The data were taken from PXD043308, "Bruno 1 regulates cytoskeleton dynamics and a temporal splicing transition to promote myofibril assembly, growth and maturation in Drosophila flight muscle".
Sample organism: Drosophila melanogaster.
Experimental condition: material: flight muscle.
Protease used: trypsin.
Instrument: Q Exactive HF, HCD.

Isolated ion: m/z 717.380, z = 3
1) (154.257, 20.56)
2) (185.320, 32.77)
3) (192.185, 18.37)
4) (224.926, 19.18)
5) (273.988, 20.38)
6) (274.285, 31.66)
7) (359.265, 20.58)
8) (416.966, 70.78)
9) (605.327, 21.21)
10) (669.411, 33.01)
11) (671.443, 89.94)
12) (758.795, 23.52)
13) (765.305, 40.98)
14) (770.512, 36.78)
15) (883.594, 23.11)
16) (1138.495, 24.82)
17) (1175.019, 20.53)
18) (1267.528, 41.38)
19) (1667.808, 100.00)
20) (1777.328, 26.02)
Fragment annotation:
ion	m/z
y3	359.265
y6	671.443
y7	770.512
y8	883.594
b10	1138.495
b11	1267.528
Putative IDs:
* KSDTDEFSVEELVAQLLVK (good, 90%)
PTMs: none | Formula: C95H156N22O34 | Monoisotopic mass: 2149.1154 Da | Explained intensity: 33% | Bonds covered: 5 of 18 | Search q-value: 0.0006 | Protein match: Hypoxia up-regulated protein 1 (Grp170, O46067) | Organism: Drosophila melanogaster | Residues whose order the peaks leave open: K1-E10, A14-L16, L17-K19